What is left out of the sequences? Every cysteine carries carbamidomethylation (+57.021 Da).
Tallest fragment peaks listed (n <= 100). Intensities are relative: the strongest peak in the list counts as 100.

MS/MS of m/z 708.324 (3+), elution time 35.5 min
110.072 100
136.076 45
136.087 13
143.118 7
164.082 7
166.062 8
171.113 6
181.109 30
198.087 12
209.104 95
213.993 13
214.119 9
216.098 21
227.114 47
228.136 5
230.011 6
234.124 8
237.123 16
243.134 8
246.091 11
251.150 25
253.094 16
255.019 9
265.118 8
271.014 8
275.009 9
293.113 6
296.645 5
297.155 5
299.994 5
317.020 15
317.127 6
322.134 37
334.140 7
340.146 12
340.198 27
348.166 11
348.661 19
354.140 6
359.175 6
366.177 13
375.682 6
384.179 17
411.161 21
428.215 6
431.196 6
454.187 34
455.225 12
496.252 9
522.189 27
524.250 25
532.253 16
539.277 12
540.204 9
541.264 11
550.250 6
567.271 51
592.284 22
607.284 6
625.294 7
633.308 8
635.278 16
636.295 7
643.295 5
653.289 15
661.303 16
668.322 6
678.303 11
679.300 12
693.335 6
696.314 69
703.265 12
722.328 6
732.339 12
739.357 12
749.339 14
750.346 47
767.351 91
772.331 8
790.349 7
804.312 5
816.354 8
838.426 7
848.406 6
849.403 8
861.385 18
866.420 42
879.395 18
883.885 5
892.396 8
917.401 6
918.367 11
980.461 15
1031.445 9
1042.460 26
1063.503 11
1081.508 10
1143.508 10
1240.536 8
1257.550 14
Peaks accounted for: 227.114 -> y2+ | 340.198 -> y3+ | 455.225 -> y4+ | 592.284 -> y5+ | 296.645 -> y5++ | 693.335 -> y6+ | 750.346 -> y7+ | 375.682 -> y7++ | 879.395 -> y8+ | 1042.460 -> y9+ | 1143.508 -> y10+ | 1257.550 -> y11+ | 209.104 -> b2+ | 340.146 -> b3+ | 454.187 -> b4+ | 567.271 -> b5+ | 696.314 -> b6+ | 348.661 -> b6++ | 767.351 -> b7+ | 384.179 -> b7++ | 866.420 -> b8+ | 980.461 -> b9+ | 1081.508 -> b10+ | 541.264 -> b10++ | 892.396 -> b16++ | 732.339 -> y7-H2O+ | 861.385 -> y8-H2O+ | 431.196 -> y8-H2O++ | 322.134 -> b3-H2O+ | 550.250 -> b5-NH3+ | 678.303 -> b6-H2O+ | 749.339 -> b7-H2O+ | 848.406 -> b8-H2O+ | 1063.503 -> b10-H2O+ | 532.253 -> b10-H2O++ | 883.885 -> b16-NH3++ | 181.109 -> a2+ | 539.277 -> a5+ | 668.322 -> a6+ | 739.357 -> a7+ | 838.426 -> a8+ | 143.118 -> internal-AV-CO | 171.113 -> internal-AV | 198.087 -> internal-NT-H2O | 214.119 -> internal-VN | 216.098 -> internal-NT | 228.136 -> internal-NL | 237.123 -> internal-TY-CO | 243.134 -> internal-LE | 246.091 -> internal-MN | 251.150 -> internal-IH | 253.094 -> internal-HD | 265.118 -> internal-TY | 293.113 -> internal-YE | 317.127 -> internal-AMN | 354.140 -> internal-THD | 359.175 -> internal-MNL | 366.177 -> internal-HDI | 411.161 -> internal-GTHD | 428.215 -> internal-NLEA | 110.072 -> imm H | 136.076 -> imm Y
ID: HAMNLEAVNTYEGTHDIHA [confident, 99%]
Modified residues: none; Theoretical neutral mass: 2121.9538 Da; Share of listed intensity explained: 77%; Bond coverage: 16 of 18; From protein: Glutaryl-CoA dehydrogenase, mitochondrial (GCDH, Q92947); Protein positions: 403-421; Species: Homo sapiens; Observed mass: 2121.950 Da; Order taken from the database: H1-A2, H18-A19

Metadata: The specimen is from Homo sapiens. Peptides were fragmented with HCD.